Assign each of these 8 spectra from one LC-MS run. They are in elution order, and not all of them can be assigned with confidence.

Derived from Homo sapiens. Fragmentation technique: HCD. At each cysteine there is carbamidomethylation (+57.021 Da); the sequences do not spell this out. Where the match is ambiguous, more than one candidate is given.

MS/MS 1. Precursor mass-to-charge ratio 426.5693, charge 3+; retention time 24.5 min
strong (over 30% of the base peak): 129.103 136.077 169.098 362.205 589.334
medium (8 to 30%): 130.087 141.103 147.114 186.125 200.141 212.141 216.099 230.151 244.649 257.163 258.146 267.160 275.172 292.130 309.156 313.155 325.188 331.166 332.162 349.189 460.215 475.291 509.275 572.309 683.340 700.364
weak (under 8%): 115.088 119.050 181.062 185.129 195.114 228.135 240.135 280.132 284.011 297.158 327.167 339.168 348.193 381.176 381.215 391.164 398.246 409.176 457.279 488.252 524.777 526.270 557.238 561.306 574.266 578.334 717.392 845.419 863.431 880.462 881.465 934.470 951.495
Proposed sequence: TKPAYQNLSQK - confident, 99%
Fragment assignments:
y1-H2O	129.103
y1-NH3	130.087
imm(Y)	136.077
int(PA-CO)	141.103
y1	147.114
int(PA)	169.098
int(NL-CO)	200.141
b2-H2O	212.141
int(SQ)	216.099
int(NL)	228.135
b2	230.151
y2-H2O	257.163
y2-NH3	258.146
y2	275.172
int(YQ)	292.130
int(PAY)	332.162
y3	362.205
b4-NH3	381.215
b4	398.246
y4-H2O	457.279
y4	475.291
y9++	524.777
b5	561.306
y5-NH3	572.309
int(PAYQN)	574.266
y5	589.334
y6-NH3	700.364
y6	717.392
y7-NH3	863.431
y7	880.462
y7 M+1	881.465
y8-NH3	934.470
y8	951.495

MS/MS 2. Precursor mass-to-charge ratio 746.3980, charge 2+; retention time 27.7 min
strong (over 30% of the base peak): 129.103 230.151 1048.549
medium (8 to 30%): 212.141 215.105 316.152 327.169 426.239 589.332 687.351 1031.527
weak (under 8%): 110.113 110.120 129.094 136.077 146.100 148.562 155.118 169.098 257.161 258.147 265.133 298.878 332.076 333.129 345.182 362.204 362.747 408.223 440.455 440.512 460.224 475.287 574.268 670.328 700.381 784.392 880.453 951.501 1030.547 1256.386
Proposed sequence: VDTKPAYQNLSQK - confident, 99%
Fragment assignments:
y1-H2O	129.103
imm(Y)	136.077
int(PA)	169.098
int(TK-H2O)	212.141
b2	215.105
int(TK)	230.151
y2-H2O	257.161
y2-NH3	258.147
b3	316.152
y3-NH3	345.182
y3	362.204
b4-H2O	426.239
int(PAYQ)	460.224
y4	475.287
int(PAYQN)	574.268
y5	589.332
int(PAYQNL)	687.351
y7	880.453
y8	951.501
y9-H2O	1030.547
y9-NH3	1031.527
y9	1048.549

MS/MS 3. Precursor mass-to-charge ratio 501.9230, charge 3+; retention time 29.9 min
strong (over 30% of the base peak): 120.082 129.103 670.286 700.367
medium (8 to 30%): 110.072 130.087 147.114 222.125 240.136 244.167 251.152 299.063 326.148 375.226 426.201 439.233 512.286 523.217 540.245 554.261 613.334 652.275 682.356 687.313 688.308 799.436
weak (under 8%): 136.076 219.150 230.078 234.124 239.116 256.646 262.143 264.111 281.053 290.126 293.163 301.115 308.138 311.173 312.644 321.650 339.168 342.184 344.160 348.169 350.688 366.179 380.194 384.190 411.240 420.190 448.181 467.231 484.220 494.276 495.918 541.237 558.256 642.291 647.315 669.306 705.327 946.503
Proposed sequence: Q[+0.9840]KADNFVSTHLDK - tentative, 50%; else QKADN[+0.9840]FVSTHLDK - tentative, 50%
The site of the modification is ambiguous.
Fragment assignments for the leading candidate:
imm(H)	110.072
imm(F)	120.082
y1-H2O	129.103
y1-NH3	130.087
y1	147.114
int(DN)	230.078
int(TH)	239.116
b2-H2O	240.136
int(HL)	251.152
y4++	256.646
y2	262.143
int(ADN)	301.115
int(STH-H2O)	308.138
b3-H2O	311.173
int(STH)	326.148
b6-H2O++	344.160
y6++	350.688
int(HLD)	366.179
y3	375.226
b4-H2O	426.201
int(STHL)	439.233
int(THLD)	467.231
y4-H2O	494.276
precursor-H2O+++	495.918
y4	512.286
b5-H2O	540.245
b5	558.256
y5	613.334
y6-H2O	682.356
b6-H2O	687.313
y6	700.367
b6	705.327
y7	799.436
y8	946.503

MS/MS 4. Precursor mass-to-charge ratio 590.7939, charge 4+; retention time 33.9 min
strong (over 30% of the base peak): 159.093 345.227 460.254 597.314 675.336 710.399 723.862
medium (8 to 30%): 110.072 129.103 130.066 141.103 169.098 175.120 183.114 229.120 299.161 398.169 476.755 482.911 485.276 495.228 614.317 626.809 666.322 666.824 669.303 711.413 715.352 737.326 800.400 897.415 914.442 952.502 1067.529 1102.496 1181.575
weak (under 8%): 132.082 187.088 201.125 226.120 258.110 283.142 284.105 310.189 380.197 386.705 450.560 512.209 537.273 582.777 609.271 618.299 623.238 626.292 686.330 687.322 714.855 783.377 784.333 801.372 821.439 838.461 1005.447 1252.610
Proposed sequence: LDKQEWNPPANDNQLHDGLR - confident, 99%
Fragment assignments:
imm(H)	110.072
int(PA-CO)	141.103
imm(W)	159.093
int(PA)	169.098
y1	175.120
a2	201.125
b2	229.120
int(QE)	258.110
int(PAN)	283.142
y5++	299.161
y3	345.227
int(NPPA)	380.197
int(PAND)	398.169
y12+++	450.560
y4	460.254
y8++	476.755
y13+++	482.911
b4	485.276
y10-NH3++	582.777
y5	597.314
int(PPANDN)	609.271
b5	614.317
y11-NH3++	618.299
y11++	626.809
y12-NH3++	666.824
y12++	675.336
y6	710.399
y13-H2O++	714.855
y13-NH3++	715.352
y13++	723.862
b6-NH3	783.377
b6	800.400
y7-NH3	821.439
y7	838.461
b7-NH3	897.415
b7	914.442
y8	952.502
y9	1067.529
y10	1181.575
y11	1252.610

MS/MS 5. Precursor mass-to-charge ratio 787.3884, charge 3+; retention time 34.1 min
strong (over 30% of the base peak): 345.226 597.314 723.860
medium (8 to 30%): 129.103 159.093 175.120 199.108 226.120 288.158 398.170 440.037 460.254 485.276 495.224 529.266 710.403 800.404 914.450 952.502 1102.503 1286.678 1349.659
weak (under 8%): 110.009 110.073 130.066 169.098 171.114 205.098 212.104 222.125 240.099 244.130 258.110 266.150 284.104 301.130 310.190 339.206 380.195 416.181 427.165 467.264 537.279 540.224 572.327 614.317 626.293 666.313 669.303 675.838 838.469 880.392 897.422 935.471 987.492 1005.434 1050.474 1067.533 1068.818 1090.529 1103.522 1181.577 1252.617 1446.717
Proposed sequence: LDKQEWNPPANDNQLHDGLR - confident, 99%
Fragment assignments:
imm(H)	110.073
imm(W)	159.093
int(PA)	169.098
int(GL)	171.114
y1	175.120
int(NP)	212.104
int(QE-H2O)	240.099
int(DK)	244.130
int(QE)	258.110
int(PPA)	266.150
int(WN)	301.130
b3-H2O	339.206
y3	345.226
int(NPPA)	380.195
int(PAND)	398.170
y4	460.254
b4-H2O	467.264
b4	485.276
int(PPAND)	495.224
y5	597.314
b5	614.317
y6	710.403
y13++	723.860
b6	800.404
y7	838.469
b7-NH3	897.422
b7	914.450
y8-NH3	935.471
y8	952.502
y9	1067.533
b9-H2O	1090.529
y10	1181.577
y11	1252.617
y12	1349.659
y13	1446.717

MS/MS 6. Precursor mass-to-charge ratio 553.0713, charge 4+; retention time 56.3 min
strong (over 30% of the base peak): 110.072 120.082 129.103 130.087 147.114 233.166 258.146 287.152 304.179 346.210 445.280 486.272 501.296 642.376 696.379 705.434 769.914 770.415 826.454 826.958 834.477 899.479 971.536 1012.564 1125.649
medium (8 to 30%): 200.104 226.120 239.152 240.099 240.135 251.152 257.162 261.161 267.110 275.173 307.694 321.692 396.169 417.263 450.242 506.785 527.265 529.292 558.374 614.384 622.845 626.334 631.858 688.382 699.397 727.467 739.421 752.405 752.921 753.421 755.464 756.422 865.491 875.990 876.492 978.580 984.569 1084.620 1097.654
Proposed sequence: IFRPQIEQIIHEFLVAQK - confident, 99%
Fragment assignments:
imm(H)	110.072
imm(F)	120.082
y1-H2O	129.103
y1-NH3	130.087
y1	147.114
int(AQ)	200.104
int(PQ)	226.120
a2	233.166
int(IH)	251.152
y2-H2O	257.162
y2-NH3	258.146
b2	261.161
int(HE)	267.110
y2	275.173
int(FR)	304.179
b5++	321.692
y3	346.210
b3	417.263
y4	445.280
y8++	486.272
b8++	506.785
int(IHEF)	527.265
int(FRPQ)	529.292
a5	614.384
b5	642.376
y17+++	699.397
y6	705.434
a6	727.467
b12++	752.921
b12++ M+1	753.421
b6	755.464
b13++	826.454
b13++ M+1	826.958
y7	834.477
y8	971.536
a8	984.569
b8	1012.564
y9	1084.620
a9	1097.654
b9	1125.649

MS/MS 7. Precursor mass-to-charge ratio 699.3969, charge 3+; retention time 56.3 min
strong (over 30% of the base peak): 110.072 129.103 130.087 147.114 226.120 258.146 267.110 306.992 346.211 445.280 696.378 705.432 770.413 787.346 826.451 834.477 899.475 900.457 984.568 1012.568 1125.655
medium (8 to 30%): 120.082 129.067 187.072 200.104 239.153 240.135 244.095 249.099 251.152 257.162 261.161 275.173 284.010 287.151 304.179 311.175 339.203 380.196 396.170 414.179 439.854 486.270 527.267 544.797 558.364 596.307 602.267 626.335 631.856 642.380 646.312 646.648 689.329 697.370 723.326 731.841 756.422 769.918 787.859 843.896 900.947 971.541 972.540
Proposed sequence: FRPQIEQIIHEFLVAQK - confident, 99%
Fragment assignments:
imm(H)	110.072
imm(F)	120.082
y1-H2O	129.103
y1-NH3	130.087
y1	147.114
int(AQ)	200.104
int(PQ)	226.120
int(HE-H2O)	249.099
int(IH)	251.152
y2-H2O	257.162
y2-NH3	258.146
int(FL)	261.161
int(HE)	267.110
y2	275.173
b2-NH3	287.151
b2	304.179
int(PQI)	339.203
y3	346.211
int(IHE)	380.196
int(HEF-H2O)	396.170
int(HEF)	414.179
y4	445.280
y8++	486.270
int(IHEF)	527.267
y5	558.364
int(PQIEQ)	596.307
b10++	631.856
b5	642.380
b11++	696.378
y6	705.432
b12++	769.918
b12++ M+1	770.413
b13++	826.451
y7	834.477
b7	899.475
y8	971.541
y8 M+1	972.540
a8	984.568
b8	1012.568
b9	1125.655

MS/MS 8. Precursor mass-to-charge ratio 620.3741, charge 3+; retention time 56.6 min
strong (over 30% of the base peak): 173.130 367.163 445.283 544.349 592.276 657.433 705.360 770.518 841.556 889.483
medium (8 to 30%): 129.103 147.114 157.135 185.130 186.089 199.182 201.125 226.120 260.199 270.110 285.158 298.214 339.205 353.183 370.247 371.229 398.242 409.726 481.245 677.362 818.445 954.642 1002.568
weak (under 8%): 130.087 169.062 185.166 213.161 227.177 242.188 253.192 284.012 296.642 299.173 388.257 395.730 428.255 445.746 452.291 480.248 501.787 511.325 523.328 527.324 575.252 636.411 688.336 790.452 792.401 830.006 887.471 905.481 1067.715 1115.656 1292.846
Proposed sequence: SLPPGDPQLIAIIVGQLK - confident, 99%
Fragment assignments:
y1-H2O	129.103
y1-NH3	130.087
y1	147.114
int(IA-CO)	157.135
a2	173.130
int(IA)	185.130
int(IV-CO)	185.166
int(GQ)	186.089
int(LI-CO)	199.182
b2	201.125
int(IV)	213.161
int(PQ)	226.120
int(LI)	227.177
y2-H2O	242.188
y2	260.199
int(PGD)	270.110
int(VGQ)	285.158
int(LIA)	298.214
int(GQL)	299.173
int(PQL)	339.205
int(PPGD)	367.163
y3-H2O	370.247
y3-NH3	371.229
y3	388.257
int(IVGQ)	398.242
y4-NH3	428.255
y4	445.283
int(PQLI)	452.291
int(PQLIA)	523.328
y5-NH3	527.324
y5	544.349
int(PPGDPQ)	592.276
int(PQLIAI)	636.411
y6	657.433
y7	770.518
b8	792.401
y16++	830.006
y8	841.556
b9-H2O	887.471
b9	905.481
y9	954.642
y12	1292.846